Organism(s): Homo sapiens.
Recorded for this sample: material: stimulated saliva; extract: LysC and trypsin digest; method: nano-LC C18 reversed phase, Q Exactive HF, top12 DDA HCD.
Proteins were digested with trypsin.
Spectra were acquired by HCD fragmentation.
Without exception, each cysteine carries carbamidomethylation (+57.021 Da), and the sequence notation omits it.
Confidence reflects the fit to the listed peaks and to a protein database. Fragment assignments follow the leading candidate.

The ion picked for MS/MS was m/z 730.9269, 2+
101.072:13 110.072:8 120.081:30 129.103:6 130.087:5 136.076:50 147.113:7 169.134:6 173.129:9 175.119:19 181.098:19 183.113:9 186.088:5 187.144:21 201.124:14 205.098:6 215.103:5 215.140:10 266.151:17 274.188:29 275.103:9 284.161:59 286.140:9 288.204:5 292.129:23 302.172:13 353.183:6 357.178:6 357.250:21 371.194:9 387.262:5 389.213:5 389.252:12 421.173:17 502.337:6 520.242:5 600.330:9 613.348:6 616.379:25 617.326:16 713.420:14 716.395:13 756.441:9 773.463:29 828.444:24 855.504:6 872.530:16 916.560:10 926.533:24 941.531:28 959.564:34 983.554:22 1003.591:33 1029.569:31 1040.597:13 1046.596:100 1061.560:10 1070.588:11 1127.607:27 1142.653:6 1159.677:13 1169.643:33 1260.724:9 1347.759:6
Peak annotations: a2 (173.129), y1 (175.119), b2-H2O (183.113), int. TI-CO (187.144), b2 (201.124), int. TI (215.140), b3-H2O (284.161), y2 (288.204), b3 (302.172), y3 (389.252), y4 (502.337), y5 (616.379), y6-NH3 (756.441), y6 (773.463), b8-NH3 (828.444), y7-NH3 (855.504), y7 (872.530), y8 (959.564), y9-NH3 (1029.569), y9 (1046.596), y10-NH3 (1142.653), y10 (1159.677), y11 (1260.724), y12 (1347.759)
Leading candidate: ISTISSVR(cit)NLTIR
Estimated probability: 0.99
Theoretical neutral mass: 1459.8358 Da
Share of listed intensity explained: 45%
Cleavages seen: 12 of 12
Protein match: Desmoplakin (DSP, P15924)
Taxon: Homo sapiens
Residues the ladder does not order: none